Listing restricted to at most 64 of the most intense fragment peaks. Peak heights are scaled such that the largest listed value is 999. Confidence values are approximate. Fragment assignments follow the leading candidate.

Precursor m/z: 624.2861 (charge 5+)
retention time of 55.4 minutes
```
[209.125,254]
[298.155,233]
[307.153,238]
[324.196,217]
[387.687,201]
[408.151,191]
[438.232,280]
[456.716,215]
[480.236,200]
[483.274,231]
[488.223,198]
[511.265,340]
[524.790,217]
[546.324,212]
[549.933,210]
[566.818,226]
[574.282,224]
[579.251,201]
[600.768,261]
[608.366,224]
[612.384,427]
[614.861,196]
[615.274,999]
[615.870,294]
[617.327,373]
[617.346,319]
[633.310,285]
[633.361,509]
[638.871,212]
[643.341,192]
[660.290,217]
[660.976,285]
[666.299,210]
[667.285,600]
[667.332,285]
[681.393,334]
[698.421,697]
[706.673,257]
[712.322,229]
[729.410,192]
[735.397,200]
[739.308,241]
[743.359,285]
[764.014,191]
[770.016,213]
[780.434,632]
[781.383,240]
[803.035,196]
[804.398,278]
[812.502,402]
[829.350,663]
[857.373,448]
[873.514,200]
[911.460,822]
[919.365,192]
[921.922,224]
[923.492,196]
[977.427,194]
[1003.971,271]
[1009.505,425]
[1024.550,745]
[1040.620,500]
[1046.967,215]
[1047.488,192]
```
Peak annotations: 579.25 = y5, 666.30 = y6 +S, 829.35 = y7 +Y, 739.31 = y12^2, 857.37 = y14^2 +HV, 660.29 = y16^3 +HQ, 615.27 = b6, 712.32 = b7 +P
First choice: MAGHFAPVNTIHQHVC[Carbamidomethyl]GFHFYSGDMTR (confidence 90%)
Chemical formula: C138H197N41O37S3 | Matched intensity: 16% | Cleavages seen: 8 of 26 | Order not shown by the fragments: M1-A6, V8-I11, H12-Q13, H14-V15, C16-F20, G23-R27

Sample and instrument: The sample material stems from Adineta vaga. Sample conditions: material: whole animal soluble protein extract. Proteins were digested with trypsin. Instrument for these spectra: timsTOF Pro.